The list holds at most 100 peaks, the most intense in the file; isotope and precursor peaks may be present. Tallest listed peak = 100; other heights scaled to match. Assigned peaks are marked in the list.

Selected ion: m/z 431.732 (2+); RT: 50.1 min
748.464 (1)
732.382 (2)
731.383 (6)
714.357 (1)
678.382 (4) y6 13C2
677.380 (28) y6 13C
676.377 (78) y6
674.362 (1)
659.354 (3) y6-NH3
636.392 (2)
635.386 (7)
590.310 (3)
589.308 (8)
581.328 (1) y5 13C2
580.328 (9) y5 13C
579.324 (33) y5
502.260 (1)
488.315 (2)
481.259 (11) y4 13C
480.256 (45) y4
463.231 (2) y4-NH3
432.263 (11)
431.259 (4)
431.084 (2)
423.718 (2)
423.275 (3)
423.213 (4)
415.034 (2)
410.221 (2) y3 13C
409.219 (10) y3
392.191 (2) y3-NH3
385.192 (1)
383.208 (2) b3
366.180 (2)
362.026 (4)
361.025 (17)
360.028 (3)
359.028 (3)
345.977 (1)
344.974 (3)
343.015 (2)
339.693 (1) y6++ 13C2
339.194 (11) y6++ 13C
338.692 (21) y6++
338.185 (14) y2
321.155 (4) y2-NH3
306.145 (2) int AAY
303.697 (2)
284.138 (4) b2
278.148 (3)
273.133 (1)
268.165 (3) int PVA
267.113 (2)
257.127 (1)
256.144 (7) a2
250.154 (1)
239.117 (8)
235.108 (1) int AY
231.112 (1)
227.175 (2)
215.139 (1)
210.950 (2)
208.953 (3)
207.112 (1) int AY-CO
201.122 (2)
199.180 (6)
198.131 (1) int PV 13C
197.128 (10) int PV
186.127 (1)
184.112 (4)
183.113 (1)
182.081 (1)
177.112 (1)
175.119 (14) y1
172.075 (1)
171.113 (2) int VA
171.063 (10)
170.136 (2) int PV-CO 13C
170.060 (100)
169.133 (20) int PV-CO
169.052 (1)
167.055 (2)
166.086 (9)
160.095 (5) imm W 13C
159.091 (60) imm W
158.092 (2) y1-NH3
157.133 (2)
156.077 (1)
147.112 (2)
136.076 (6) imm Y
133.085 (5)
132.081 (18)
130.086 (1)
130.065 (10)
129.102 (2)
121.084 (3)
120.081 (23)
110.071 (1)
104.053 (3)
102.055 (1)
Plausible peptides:
* WPVAAYR	near certain, 99%
PTMs: none; Monoisotopic mass: 861.4497 Da; Explained intensity: 55%; Bonds covered: 6 of 6; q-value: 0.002; Order not fixed by the main ion series: none

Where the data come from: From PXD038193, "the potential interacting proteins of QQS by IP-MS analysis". The specimen is from Arabidopsis thaliana. Recorded for this sample: material: anthers; time: flower stage 12-15; genotype: wild type; extract: anti-FLAG immunoprecipitation. The protein sample was treated with trypsin for digestion. These are HCD spectra acquired on LTQ.